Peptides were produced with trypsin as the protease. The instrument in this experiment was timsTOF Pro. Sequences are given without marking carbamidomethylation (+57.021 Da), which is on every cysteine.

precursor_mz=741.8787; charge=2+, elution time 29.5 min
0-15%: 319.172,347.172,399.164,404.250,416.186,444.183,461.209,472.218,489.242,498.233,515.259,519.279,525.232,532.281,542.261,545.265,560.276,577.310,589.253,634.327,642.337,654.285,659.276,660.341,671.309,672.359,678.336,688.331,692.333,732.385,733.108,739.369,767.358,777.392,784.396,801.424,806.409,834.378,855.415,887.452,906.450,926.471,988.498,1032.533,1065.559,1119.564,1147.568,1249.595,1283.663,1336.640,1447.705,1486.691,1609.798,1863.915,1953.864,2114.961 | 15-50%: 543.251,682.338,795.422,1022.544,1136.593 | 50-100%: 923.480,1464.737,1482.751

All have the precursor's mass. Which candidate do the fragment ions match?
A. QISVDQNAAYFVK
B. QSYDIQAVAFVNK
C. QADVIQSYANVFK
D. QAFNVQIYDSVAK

Candidate D. In terms of matched b and y ions, the counts are 1 for A, 2 for B, 3 for C and 15 for D.

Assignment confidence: 99%
Peak assignments: 319.17: a3 | 347.17: b3 | 404.25: y4 | 444.18: b4-NH3 | 461.21: b4 | 489.24: int FNVQ | 519.28: y5 | 543.25: b5-NH3 | 560.28: b5 | 642.34: y11²⁺ | 660.34: a6 | 671.31: b6-NH3 | 682.34: y6 | 688.33: b6 | 784.40: b7-NH3 | 795.42: y7 | 801.42: b7 | 906.45: y8-NH3 | 923.48: y8 | 1022.54: y9 | 1119.56: y10-NH3 | 1136.59: y10 | 1283.66: y11 | 1336.64: b12 | 1482.75: precursor